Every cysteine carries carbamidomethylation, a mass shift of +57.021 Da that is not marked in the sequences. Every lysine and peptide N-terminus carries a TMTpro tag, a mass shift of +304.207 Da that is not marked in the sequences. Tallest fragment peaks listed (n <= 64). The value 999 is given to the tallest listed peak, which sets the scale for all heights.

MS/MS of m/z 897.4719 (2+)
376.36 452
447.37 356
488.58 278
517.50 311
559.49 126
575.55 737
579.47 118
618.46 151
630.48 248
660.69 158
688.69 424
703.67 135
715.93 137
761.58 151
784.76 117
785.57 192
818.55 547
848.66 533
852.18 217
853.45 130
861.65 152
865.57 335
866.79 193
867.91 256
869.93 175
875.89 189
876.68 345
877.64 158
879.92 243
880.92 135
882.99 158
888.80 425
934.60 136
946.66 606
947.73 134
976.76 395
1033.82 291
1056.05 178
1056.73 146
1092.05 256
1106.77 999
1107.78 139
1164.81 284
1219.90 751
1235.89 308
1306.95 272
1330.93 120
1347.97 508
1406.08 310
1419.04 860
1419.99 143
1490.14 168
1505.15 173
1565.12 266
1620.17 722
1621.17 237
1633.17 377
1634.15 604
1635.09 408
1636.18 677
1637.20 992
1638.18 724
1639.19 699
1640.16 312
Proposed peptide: AAQLCGAGMAAVVDR
Confidence: 99%
PTMs: only the fixed ones; Mass error: +2.4 ppm; Backbone bonds with an ion: 13 of 14; Protein: Hexokinase-2 (HK2, P52789); Species: Homo sapiens; Measured neutral mass: 1792.929 Da; Order taken from the database: G6-A7
Interpreted peaks: 376.36 -> b1; 447.37 -> b2; 488.58 -> y4; 559.49 -> y5; 575.55 -> b3; 630.48 -> y6; 660.69 -> a4; 688.69 -> b4; 761.58 -> y7; 818.55 -> y8; 848.66 -> b5; 888.80 -> precursor-18(2+); 946.66 -> y10; 947.73 -> y10 isotope; 976.76 -> b7; 1033.82 -> b8; 1106.77 -> y11; 1107.78 -> y11 isotope; 1164.81 -> b9; 1219.90 -> y12; 1235.89 -> b10; 1306.95 -> b11; 1330.93 -> y13-17; 1347.97 -> y13; 1406.08 -> b12; 1419.04 -> y14; 1419.99 -> y14 isotope; 1505.15 -> b13; 1620.17 -> b14; 1621.17 -> b14 isotope

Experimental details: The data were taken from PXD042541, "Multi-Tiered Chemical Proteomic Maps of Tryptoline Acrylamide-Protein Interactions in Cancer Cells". Taxon: Homo sapiens. The study maps protein targets of stereochemically defined, alkyne-tagged tryptoline acrylamide electrophiles (stereoprobes) in human cancer cells. It combines protein-directed and cysteine-directed activity-based protein profiling of compound-treated cells. Each run appears to combine several compound treatments in one multiplexed sample. Sample conditions: strain: Ramos; material: cells. The protease here was trypsin. The data were collected using CID fragmentation. Fragment m/z values are accurate only to about 0.5.